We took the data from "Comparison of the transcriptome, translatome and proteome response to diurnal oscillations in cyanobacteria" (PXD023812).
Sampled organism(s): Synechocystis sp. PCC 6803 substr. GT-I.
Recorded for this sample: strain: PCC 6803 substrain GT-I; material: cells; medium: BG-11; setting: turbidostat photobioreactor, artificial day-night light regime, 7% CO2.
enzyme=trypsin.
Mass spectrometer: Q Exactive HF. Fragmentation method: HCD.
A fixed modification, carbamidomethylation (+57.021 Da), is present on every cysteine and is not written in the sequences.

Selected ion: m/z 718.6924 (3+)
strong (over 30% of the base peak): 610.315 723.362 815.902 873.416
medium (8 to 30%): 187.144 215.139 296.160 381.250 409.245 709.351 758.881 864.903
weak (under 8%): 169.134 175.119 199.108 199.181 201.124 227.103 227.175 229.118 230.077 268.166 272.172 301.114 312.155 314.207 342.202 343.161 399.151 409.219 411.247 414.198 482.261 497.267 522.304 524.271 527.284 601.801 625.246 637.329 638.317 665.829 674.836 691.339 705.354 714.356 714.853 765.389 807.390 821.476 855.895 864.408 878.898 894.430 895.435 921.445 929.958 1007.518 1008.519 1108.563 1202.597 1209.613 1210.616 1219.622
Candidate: (pyro)-QALLDNAPEPEGDFFRVPR (99%)
Backbone bonds with an ion: 11 of 18
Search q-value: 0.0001
Source protein: Glutamyl-tRNA(Gln) amidotransferase subunit C (gatC, Q55450)
Fragment annotation:
175.119: y1
272.172: y2
821.476: y6
411.247: y6++
497.267: y8++
1219.622: y10
610.315: y10++
674.836: y11++
723.362: y12++
758.881: y13++
815.902: y14++
873.416: y15++
929.958: y16++
296.160: b3
409.245: b4
524.271: b5
638.317: b6
709.351: b7
1202.597: y10-NH3
601.801: y10-NH3++
665.829: y11-H2O++
714.356: y12-H2O++
714.853: y12-NH3++
807.390: y14-NH3++
864.408: y15-H2O++
864.903: y15-NH3++
921.445: y16-NH3++
691.339: b7-H2O
268.166: a3
381.250: a4
199.108: internal PE-CO
199.181: internal LL-CO
201.124: internal LD-CO
227.103: internal PE
227.175: internal LL
229.118: internal LD
230.077: internal DN
301.114: internal DNA
342.202: internal LLD
343.161: internal LDN
399.151: internal PEGD
414.198: internal LDNA
625.246: internal PEPEGD